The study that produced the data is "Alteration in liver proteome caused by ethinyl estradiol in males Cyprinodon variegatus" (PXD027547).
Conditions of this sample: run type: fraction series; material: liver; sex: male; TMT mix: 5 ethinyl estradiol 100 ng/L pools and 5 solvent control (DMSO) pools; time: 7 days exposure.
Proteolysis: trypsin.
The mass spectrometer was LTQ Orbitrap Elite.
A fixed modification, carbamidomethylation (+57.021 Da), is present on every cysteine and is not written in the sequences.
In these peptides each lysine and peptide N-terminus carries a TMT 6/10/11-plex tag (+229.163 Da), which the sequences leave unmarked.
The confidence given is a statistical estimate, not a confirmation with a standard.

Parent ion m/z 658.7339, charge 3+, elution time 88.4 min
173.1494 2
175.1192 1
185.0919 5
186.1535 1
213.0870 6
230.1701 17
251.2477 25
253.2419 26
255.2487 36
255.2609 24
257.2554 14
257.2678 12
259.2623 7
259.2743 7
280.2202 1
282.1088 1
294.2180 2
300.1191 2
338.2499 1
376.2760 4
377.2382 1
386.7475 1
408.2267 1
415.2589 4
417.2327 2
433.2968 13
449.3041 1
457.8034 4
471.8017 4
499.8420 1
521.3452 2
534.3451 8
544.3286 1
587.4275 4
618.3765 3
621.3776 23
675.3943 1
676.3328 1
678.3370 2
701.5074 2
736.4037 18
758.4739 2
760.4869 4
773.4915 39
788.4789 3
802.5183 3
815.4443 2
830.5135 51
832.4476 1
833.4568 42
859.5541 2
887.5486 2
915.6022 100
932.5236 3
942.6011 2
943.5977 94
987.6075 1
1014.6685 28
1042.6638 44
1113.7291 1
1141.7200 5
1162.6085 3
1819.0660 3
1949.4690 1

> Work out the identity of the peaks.
376.2760 (y1); 433.2968 (y2); 534.3451 (y3); 621.3776 (y4); 736.4037 (y5); 833.4568 (y6); 417.2327 (y6++); 932.5236 (y7); 587.4275 (b1); 294.2180 (b1++); 773.4915 (b3); 830.5135 (b4); 943.5977 (b5); 1042.6638 (b6); 815.4443 (y6-H2O); 408.2267 (y6-H2O++); 802.5183 (a4); 915.6022 (a5); 1014.6685 (a6); 185.0919 (PD-CO internal); 213.0870 (PD internal); 282.1088 (PDS-H2O internal); 300.1191 (PDS internal); 230.1701 (whole tag)

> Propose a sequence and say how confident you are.
KADGLVVPDSTGK, probability 99%

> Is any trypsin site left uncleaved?
The sequence shows 1: after K1.

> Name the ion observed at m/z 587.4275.
Ion: b1. m/z: 587.4275. Corresponds to the first residue (K), charge 1+.

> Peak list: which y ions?
y1, y2, y3, y4, y5, y6 and y7.